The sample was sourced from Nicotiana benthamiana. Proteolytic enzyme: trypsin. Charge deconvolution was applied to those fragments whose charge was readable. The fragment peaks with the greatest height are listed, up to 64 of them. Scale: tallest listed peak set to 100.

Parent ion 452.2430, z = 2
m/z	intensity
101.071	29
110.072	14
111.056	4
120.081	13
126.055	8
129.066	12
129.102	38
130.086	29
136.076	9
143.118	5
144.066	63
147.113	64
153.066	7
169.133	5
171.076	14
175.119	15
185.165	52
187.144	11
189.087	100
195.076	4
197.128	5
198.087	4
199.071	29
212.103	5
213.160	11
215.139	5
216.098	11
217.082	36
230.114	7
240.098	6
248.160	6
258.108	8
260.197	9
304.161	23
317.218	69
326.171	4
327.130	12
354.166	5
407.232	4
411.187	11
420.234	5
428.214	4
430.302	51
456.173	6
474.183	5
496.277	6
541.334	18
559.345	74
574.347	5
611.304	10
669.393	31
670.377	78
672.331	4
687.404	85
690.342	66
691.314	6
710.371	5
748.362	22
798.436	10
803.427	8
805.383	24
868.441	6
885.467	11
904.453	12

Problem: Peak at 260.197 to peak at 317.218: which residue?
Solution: The separation is 57.021, consistent with glycine (G) at residue mass 57.021.

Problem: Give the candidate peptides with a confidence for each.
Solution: DTQEIGLK
Estimated probability: 0.99

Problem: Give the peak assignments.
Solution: immonium Q at 101.071, y1-H2O at 129.102, y1-NH3 at 130.086, y1 at 147.113, a2 at 189.087, b2-H2O at 199.071, internal TQ-H2O at 212.103, b2 at 217.082, internal TQ at 230.114, internal QE-H2O at 240.098, internal QE at 258.108, y2 at 260.197, y3 at 317.218, b3-H2O at 327.130, internal QEIG at 428.214, y4 at 430.302, b4-H2O at 456.173, b4 at 474.183, y5-H2O at 541.334, y5 at 559.345, y6-H2O at 669.393, y6-NH3 at 670.377, y6 at 687.404

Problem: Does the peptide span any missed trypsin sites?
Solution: None were missed.